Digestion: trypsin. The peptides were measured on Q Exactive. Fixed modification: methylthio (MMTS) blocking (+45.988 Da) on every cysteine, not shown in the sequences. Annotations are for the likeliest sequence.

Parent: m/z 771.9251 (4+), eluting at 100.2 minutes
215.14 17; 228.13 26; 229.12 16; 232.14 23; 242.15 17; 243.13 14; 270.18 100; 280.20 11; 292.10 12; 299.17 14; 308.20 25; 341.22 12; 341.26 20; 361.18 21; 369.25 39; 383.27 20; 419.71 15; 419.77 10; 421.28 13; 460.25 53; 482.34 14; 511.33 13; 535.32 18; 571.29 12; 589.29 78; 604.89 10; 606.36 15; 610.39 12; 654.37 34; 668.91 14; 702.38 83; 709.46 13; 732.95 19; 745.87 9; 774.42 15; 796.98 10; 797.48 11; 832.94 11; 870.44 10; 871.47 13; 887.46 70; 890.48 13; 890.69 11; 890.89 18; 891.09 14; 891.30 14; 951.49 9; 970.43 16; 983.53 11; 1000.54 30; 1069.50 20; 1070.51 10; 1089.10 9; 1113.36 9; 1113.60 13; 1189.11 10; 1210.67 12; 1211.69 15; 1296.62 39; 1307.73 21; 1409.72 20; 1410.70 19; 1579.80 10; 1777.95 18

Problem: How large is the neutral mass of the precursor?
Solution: M = (m/z − 1.00728) × 4 = 3083.671 Da.

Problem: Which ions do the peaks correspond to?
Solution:
* 270.18 = b3
* 702.38 = y6
* 589.29 = y5
* 887.46 = y8
* 460.25 = y4
* 369.25 = b4
* 654.37 = y12²⁺
* 1000.54 = y9
* 228.13 = internal VQ
* 308.20 = internal LPP
* 232.14 = y2
* 1307.73 = y12
* 361.18 = y3
* 341.26 = a4
* 383.27 = internal VAVI
* 535.32 = internal PPILN
* 1777.95 = b17
* 215.14 = internal LE-CO
* 242.15 = internal IGA
* 229.12 = internal DL
* 1211.69 = y11 M+1
* 606.36 = internal PPILNA
* 299.17 = internal LNA
* 243.13 = internal LE
* 482.34 = b5
* 709.46 = b8
* 421.28 = internal LPPI
* 1210.67 = y11
* 341.22 = internal ILN
* 610.39 = b7
* 571.29 = y5-H2O
* 832.94 = b16²⁺
* 870.44 = y8-NH3

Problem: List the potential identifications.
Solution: VVAVIGAVVDVQFDHDLPPILNALEVEGR, probability 99%

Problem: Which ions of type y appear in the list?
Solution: y2, y3, y4, y5, y6, y8, y9, y11 and y12.

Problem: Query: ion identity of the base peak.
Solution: Ion: b3. m/z: 270.18. Corresponds to the first 3 residues (VVA), charge 1+.

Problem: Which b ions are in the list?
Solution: b3, b4, b5, b7, b8, b16 and b17.